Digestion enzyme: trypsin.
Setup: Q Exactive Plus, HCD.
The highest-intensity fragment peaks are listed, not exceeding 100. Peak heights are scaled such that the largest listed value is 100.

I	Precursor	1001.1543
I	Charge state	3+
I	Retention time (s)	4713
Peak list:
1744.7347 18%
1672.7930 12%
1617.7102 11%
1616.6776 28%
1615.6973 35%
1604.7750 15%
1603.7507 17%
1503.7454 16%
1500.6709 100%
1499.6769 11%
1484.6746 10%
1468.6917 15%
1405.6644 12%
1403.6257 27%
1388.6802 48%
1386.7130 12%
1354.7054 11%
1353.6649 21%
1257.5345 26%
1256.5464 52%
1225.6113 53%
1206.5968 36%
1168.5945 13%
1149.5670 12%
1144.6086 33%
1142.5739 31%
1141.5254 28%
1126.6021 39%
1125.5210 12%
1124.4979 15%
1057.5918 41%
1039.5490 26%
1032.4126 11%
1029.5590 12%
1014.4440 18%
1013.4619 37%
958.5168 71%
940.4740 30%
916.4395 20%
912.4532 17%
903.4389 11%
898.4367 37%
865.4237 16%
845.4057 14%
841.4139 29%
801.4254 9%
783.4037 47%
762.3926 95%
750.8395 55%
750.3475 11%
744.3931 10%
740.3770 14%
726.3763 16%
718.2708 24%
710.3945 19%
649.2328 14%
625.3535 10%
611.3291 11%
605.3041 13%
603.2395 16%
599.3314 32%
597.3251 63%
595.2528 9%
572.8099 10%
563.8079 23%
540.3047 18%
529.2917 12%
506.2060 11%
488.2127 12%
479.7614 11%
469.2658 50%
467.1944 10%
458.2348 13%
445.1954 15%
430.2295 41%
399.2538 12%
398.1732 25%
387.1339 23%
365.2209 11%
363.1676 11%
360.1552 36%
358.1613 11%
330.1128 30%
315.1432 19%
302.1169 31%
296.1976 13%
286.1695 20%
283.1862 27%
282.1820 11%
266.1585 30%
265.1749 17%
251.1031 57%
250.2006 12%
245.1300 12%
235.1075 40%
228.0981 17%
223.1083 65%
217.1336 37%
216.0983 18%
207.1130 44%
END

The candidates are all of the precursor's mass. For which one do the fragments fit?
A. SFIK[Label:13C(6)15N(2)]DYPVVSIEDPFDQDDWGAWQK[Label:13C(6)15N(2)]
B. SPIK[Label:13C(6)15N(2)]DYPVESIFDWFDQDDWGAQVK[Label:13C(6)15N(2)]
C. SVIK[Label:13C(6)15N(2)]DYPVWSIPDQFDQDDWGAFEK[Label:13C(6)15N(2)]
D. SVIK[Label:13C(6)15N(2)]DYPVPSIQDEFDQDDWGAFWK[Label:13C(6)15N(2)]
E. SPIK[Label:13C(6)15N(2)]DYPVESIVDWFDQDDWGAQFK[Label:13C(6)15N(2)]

Choice A (SFIK[Label:13C(6)15N(2)]DYPVVSIEDPFDQDDWGAWQK[Label:13C(6)15N(2)]).

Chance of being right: 90%
Assignments: 1500.6709 -> y12; 762.3926 -> b6; 958.5168 -> b8; 597.3251 -> y5; 750.8395 -> y12++; 1256.5464 -> y10; 469.2658 -> y3; 783.4037 -> y6; 207.1130 -> a2; 430.2295 -> b7++; 1057.5918 -> b9; 235.1075 -> b2; 1126.6021 -> b10-H2O; 217.1336 -> internal PF-CO; 1013.4619 -> y8; 898.4367 -> y7; 360.1552 -> internal DPF; 1615.6973 -> y13; 1144.6086 -> b10; 599.3314 -> b5; 302.1169 -> internal DW; 266.1585 -> y2-NH3; 1141.5254 -> y9; 283.1862 -> y2; 1403.6257 -> y11; 718.2708 -> internal PFDQDD; 563.8079 -> b10-H2O++; 1744.7347 -> y14; 540.3047 -> y4; 265.1749 -> y2-H2O; 603.2395 -> internal PFDQD; 445.1954 -> internal SIED; 1124.4979 -> y9-NH3; 296.1976 -> internal PVV; 488.2127 -> internal PFDQ; 245.1300 -> internal PF; 529.2917 -> b9++; 250.2006 -> internal IK[Label:13C(6)15N(2)]; 479.7614 -> b8++; 358.1613 -> internal IED; 572.8099 -> b10++; 625.3535 -> internal PVVSIE; 744.3931 -> b6-H2O